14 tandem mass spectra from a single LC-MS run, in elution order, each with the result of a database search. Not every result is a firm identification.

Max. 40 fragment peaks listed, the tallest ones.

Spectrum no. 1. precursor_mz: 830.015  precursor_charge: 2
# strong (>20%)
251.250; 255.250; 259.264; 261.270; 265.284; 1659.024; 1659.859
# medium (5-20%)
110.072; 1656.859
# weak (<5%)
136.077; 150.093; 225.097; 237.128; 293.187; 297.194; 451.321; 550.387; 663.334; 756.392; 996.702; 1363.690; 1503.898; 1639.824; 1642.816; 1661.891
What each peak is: 1659.024 [prec], 451.321 [y1], 663.334 [b4], 996.702 [y3]
Call: (tmtpro)-GGEDK(tmtpro)LK(tmtpro)
Match confidence: fairly confident, 85%
Close rivals: anything else (doubtful, 15%)
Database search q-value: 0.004

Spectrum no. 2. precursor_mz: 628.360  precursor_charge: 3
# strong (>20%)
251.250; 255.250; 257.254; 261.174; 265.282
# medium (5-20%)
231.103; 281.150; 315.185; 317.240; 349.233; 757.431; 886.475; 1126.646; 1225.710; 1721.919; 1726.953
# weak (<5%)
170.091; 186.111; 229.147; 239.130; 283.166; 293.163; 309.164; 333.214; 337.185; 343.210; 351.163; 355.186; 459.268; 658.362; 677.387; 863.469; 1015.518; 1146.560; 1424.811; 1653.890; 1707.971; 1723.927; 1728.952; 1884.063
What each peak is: 757.431 [y7], 1126.646 [b4], 1225.710 [b5], 886.475 [y8], 677.387 [b6^2], 1015.518 [y9], 658.362 [y6], 1146.560 [y10], 1424.811 [b7], 459.268 [y4]
Call: (tmtpro)-K(tmtpro)MEEVQAANVR
Match confidence: fairly confident, 90%
Close rivals: -
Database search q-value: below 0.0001

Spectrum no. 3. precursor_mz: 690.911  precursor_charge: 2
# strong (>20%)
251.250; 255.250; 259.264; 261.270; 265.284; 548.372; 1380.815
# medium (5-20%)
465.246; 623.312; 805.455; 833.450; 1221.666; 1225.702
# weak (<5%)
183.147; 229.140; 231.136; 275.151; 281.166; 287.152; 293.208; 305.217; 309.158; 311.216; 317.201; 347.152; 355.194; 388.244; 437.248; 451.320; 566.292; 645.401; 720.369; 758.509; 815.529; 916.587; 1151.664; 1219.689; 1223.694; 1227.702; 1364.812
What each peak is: 1380.815 [prec], 548.372 [y2], 833.450 [b5], 805.455 [a5], 623.312 [b3], 465.246 [b1], 815.529 [y5], 758.509 [y4], 566.292 [b2], 451.320 [y1], 437.248 [a1], 720.369 [b4]
Call: (tmtpro)-C(cam)TGPLPK(tmtpro)
Match confidence: fairly confident, 90%
Close rivals: -
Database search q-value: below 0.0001

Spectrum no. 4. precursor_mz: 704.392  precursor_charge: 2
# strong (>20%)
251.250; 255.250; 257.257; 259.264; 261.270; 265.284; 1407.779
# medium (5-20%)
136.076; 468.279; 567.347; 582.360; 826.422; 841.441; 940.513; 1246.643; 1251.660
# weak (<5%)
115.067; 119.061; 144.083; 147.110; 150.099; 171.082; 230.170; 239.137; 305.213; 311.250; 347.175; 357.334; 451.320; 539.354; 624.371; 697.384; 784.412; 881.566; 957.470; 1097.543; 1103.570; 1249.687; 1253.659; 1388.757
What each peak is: 1407.779 [prec], 841.441 [y5], 582.360 [y2], 826.422 [b5], 136.076 [immonium Y], 468.279 [b1], 940.513 [y6], 567.347 [b2], 697.384 [y3], 784.412 [y4], 957.470 [b6], 451.320 [y1], 624.371 [b3], 305.213 [whole tag], 539.354 [a2]
Call: (tmtpro)-YVGSDMK(tmtpro)
Match confidence: fairly confident, 90%
Close rivals: -
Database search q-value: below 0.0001

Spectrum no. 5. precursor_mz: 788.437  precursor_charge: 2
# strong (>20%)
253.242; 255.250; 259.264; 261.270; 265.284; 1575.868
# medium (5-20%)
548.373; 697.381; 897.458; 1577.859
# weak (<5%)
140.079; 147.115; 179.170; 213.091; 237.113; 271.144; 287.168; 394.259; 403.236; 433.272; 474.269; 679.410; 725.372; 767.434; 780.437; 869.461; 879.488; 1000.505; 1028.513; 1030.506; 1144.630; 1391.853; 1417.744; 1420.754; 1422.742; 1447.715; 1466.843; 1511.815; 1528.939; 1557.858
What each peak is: 1575.868 [prec], 548.373 [y2], 697.381 [b3], 897.458 [b5], 1028.513 [b6], 679.410 [y3], 433.272 [b1], 879.488 [y5], 869.461 [a5], 1000.505 [a6]
Call: (tmtpro)-QTYAEMPK(tmtpro)
Match confidence: fairly confident, 90%
Close rivals: -
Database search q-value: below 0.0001
Protein match: Inosine triphosphate pyrophosphatase (Itpa, A0A9J7G5M3)
Position in protein: 162-169
Species: Cricetulus griseus

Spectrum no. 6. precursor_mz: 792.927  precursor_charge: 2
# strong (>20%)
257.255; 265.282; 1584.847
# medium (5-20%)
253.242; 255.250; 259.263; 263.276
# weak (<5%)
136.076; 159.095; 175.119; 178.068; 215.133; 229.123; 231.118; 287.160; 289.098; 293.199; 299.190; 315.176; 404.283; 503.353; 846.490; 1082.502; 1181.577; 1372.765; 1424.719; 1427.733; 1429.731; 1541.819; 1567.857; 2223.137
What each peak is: 1584.847 [prec], 175.119 [y1], 1181.577 [y9], 136.076 [immonium Y], 846.490 [b5], 404.283 [b1], 503.353 [b2], 1082.502 [y8]
Call: (tmtpro)-VVTQNIC(cam)QYR
Match confidence: fairly confident, 90%
Close rivals: -
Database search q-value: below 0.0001

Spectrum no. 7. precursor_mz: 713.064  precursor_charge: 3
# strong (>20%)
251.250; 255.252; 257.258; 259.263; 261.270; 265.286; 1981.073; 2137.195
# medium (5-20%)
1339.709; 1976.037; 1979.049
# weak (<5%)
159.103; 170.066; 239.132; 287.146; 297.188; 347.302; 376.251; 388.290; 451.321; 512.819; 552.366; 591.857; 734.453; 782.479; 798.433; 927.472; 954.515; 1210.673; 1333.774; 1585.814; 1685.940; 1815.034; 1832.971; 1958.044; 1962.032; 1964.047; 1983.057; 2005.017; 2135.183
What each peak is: 1585.814 [b8], 552.366 [y2], 798.433 [y4], 451.321 [y1], 927.472 [y5], 376.251 [b1], 512.819 [b4^2]
Call: (tmtpro)-AK(tmtpro)ESWEMDTK(tmtpro)
Match confidence: fairly confident, 90%
Close rivals: -
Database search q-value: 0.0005

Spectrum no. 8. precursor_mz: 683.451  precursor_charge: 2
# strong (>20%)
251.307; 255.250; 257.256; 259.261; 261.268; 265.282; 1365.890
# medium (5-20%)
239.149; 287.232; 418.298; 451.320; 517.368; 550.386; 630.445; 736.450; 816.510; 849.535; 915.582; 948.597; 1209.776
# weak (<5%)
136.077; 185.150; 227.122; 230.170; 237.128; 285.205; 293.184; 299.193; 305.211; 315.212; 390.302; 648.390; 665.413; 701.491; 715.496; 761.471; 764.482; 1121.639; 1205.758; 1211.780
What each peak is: 1365.890 [prec], 418.298 [b1], 816.510 [b5], 517.368 [b2], 451.320 [y1], 550.386 [y2], 948.597 [y6], 736.450 [y4], 915.582 [b6], 630.445 [b3], 849.535 [y5], 665.413 [y3], 390.302 [a1], 701.491 [b4], 648.390 [y3-NH3], 305.211 [whole tag]
Call: (tmtpro)-IVLADVK(tmtpro)
Match confidence: leaning, 80%
Close rivals: (tmtpro)-IVIADVK(tmtpro) (doubtful, 10%)
The I/L forms fit the peaks equally well.

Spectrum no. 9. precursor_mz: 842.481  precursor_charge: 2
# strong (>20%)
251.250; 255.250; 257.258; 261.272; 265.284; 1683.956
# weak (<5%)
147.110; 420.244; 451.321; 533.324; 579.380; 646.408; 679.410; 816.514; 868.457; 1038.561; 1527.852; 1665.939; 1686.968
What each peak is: 1683.956 [prec], 646.408 [b3], 579.380 [y2], 816.514 [b5], 420.244 [b1], 1038.561 [y6], 533.324 [b2], 451.321 [y1], 868.457 [y4]
Call: (tmtpro)-DLLGLC(cam)EQK(tmtpro)
Match confidence: fairly confident, 90%
Close rivals: -
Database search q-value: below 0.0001

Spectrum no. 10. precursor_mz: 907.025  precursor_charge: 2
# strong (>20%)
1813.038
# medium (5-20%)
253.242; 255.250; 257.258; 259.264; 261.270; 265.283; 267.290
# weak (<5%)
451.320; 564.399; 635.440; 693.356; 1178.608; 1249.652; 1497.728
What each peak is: 1813.038 [prec], 1178.608 [b8], 451.320 [y1], 635.440 [y3], 564.399 [y2], 693.356 [b3], 1249.652 [b9]
Call: (tmtpro)-LC(cam)DSGELVAIK(tmtpro)
Match confidence: fairly confident, 90%
Close rivals: -
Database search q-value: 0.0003

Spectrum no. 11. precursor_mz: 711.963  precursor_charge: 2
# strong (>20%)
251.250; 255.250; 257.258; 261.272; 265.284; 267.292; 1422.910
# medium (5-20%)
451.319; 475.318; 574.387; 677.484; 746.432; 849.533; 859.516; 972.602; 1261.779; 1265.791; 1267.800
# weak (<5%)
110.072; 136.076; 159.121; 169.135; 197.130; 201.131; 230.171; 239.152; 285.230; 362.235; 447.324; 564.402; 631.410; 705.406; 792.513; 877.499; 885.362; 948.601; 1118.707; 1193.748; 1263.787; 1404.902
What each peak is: 1422.910 [prec], 746.432 [b5], 859.516 [b6], 849.533 [y5], 574.387 [b3], 972.602 [b7], 677.484 [y3], 451.319 [y1], 475.318 [b2], 564.402 [y2], 948.601 [y6], 362.235 [b1], 792.513 [y4], 631.410 [b4], 447.324 [a2]
Call: (tmtpro)-GLVGDIIK(tmtpro)
Match confidence: fairly confident, 90%
Close rivals: -
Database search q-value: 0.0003
Protein match: Nucleoside diphosphate kinase (LOC100765627, G3HBD3)
Position in protein: 19-26
Species: Cricetulus griseus

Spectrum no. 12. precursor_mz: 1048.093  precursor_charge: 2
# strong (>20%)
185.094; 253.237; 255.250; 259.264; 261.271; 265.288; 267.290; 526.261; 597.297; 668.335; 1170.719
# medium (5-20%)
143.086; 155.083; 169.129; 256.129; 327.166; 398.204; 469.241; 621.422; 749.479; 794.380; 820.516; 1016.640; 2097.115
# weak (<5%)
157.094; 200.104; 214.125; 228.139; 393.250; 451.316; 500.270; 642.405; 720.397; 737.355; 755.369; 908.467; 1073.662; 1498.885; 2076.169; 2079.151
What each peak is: 1170.719 [y9], 597.297 [b8], 668.335 [b9], 526.261 [b7], 185.094 [b2], 469.241 [b6], 398.204 [b5], 794.380 [b11-H2O], 155.083 [internal PG], 327.166 [b4], 256.129 [b3], 621.422 [y3], 820.516 [y5], 749.479 [y4], 1016.640 [y7], 1073.662 [y8], 755.369 [b10], 451.316 [y1], 200.104 [internal AQ], 737.355 [b10-H2O], 642.405 [y10^2], 1498.885 [y13]
Call: (ac)-AAAAAAGAASGLPGPVAQGLK(tmtpro)
Match confidence: confident, 99%
Close rivals: -
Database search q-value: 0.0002

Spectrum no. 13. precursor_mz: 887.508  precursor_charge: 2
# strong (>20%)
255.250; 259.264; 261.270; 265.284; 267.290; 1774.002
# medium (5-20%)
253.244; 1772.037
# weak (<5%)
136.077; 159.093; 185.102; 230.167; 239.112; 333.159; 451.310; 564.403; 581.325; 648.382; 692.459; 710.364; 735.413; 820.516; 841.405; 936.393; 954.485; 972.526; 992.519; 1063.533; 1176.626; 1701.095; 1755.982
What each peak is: 1774.002 [prec], 841.405 [b4], 954.485 [b5], 710.364 [b3], 692.459 [y3], 581.325 [b2], 564.403 [y2], 820.516 [y4]
Call: (tmtpro)-FEEMIQQIK(tmtpro)
Match confidence: fairly confident, 90%
Close rivals: -
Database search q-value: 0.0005
Protein match: T-complex protein 1 subunit epsilon (Cct5, G3H7K5)
Position in protein: 285-293
Species: Cricetulus griseus

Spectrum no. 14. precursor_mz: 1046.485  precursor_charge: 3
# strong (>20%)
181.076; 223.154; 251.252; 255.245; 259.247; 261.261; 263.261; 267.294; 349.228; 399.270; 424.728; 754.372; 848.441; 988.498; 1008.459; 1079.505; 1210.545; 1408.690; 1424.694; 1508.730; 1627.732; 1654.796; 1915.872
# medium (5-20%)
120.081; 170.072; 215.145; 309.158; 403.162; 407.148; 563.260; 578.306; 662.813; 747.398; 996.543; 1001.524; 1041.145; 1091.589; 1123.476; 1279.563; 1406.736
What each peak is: 1079.505 [b7], 1210.545 [b8], 1915.872 [b14], 1424.694 [b10], 1008.459 [b6], 848.441 [b5], 1654.796 [b12-H2O], 1508.730 [b11-NH3], 563.260 [y4], 120.081 [immonium F], 1123.476 [y9], 747.398 [b4]
Call: (tmtpro)-EAQNTC(cam)AMLTTFNEVDMSNIQEMR
Match confidence: fairly confident, 90%
Close rivals: -
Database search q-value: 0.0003

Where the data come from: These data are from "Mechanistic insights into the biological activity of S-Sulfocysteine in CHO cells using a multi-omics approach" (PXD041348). Source organism: Cricetulus griseus. Sample details: run type: fraction series; strain: CHO-K1 GS; material: cells; extract: tryptic peptides, high pH reversed-phase fraction; fraction: fraction 3. Digestion was done with trypsin. For these measurements the instrument was timsTOF Pro.